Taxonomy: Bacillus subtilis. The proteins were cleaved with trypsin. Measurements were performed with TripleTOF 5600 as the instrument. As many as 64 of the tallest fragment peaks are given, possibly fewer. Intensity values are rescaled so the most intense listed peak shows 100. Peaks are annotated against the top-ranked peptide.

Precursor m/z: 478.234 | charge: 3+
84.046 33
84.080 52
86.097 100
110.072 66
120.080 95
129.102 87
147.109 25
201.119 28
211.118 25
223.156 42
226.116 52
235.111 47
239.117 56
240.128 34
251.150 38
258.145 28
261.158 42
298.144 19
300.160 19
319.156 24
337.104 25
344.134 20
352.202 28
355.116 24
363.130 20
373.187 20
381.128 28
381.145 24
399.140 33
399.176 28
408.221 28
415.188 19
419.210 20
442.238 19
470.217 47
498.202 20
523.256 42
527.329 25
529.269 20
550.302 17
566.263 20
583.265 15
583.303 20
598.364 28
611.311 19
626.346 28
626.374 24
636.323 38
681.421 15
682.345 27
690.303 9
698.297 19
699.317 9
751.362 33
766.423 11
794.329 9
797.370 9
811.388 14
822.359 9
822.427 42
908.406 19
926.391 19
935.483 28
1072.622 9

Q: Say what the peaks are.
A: 261.158 is y2+, 408.221 is y3+, 523.256 is y4+, 636.323 is y5+, 751.362 is y6+, 935.483 is y8+, 682.345 is b6+, 797.370 is b7+, 129.102 is y1-H2O+, 352.202 is int(THI), 84.080 is imm(K-NH3), 86.097 is imm(L/I), 110.072 is imm(H), 120.080 is imm(F)

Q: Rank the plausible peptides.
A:
- VC(cam)THIADLDFNK: 0.99

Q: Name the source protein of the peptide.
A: Uncharacterized ABC transporter ATP-binding protein YkpA (ykpA, O31716), residues 218 to 229.

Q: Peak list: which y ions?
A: y2, y3, y4, y5, y6 and y8.

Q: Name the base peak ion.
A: You are looking at imm(L/I) at m/z 86.097, which corresponds to the immonium ion of leucine or isoleucine.

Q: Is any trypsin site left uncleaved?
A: Zero missed sites.